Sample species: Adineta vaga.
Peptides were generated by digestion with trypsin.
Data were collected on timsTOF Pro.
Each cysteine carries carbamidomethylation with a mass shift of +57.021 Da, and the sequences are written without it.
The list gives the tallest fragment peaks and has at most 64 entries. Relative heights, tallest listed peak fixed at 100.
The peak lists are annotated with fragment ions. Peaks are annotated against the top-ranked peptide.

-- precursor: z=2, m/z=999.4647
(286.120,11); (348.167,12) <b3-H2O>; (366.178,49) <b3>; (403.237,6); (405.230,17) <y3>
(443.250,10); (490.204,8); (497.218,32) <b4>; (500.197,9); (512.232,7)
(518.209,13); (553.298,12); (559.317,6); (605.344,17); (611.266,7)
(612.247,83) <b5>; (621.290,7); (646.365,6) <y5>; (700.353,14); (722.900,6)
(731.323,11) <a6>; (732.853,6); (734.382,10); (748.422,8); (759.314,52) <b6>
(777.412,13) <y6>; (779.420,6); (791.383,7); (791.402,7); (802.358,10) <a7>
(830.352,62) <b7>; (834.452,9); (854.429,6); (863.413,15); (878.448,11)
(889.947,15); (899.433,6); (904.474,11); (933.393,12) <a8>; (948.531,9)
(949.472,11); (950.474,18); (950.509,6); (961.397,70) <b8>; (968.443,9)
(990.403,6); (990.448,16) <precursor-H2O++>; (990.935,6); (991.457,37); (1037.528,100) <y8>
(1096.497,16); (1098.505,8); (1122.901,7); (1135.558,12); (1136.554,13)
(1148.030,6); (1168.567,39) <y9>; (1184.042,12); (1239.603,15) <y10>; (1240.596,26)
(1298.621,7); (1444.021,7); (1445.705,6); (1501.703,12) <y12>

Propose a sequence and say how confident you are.
* HDIMDFAMPYMIQVMR (99%)
Apparently also in the isolation window: VTIEGAEYWDSAASLMVR (2+), giving b4 at 443.250; y5 at 605.344; b7 at 700.353; y8 at 834.452; b8 at 863.413; y9 at 949.472; y10 at 1135.558; y11 at 1298.621